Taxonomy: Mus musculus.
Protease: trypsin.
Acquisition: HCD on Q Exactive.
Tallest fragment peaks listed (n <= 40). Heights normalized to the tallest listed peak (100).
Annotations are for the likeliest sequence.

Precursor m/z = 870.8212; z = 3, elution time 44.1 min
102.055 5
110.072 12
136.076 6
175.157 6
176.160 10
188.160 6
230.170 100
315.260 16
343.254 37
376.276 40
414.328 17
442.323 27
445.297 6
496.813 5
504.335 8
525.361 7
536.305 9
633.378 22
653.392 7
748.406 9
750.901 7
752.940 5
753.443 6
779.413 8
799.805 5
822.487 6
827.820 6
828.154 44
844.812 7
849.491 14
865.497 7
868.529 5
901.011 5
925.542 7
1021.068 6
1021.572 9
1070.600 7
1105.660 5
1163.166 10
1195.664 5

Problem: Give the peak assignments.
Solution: intact tag at 230.170, y1 at 376.276, b1 at 343.254, b2 at 442.323, y3 at 633.378, a2 at 414.328, a1 at 315.260, p-CH4SO^3+ at 849.491, y4 at 748.406, y2 at 504.335, b3-CH4SO at 525.361, y7^2+ at 653.392, y9^2+ iso1 at 753.443, y9^2+ at 752.940, imm E at 102.055, y5 at 1105.660

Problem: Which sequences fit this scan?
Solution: [TMT6plex]-LVM[Oxidation]M[Oxidation]EQIAQSLK[TMT6plex]DEQK[TMT6plex]
Chance of being right: 99%

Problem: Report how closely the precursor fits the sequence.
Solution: Calculated m/z 870.8198 implies an error of +1.6 ppm.

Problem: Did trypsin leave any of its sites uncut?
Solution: The count is 1, after K12.

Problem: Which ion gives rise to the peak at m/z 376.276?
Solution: mz=376.276; ion=y1; description=the last residue (K), charge 1+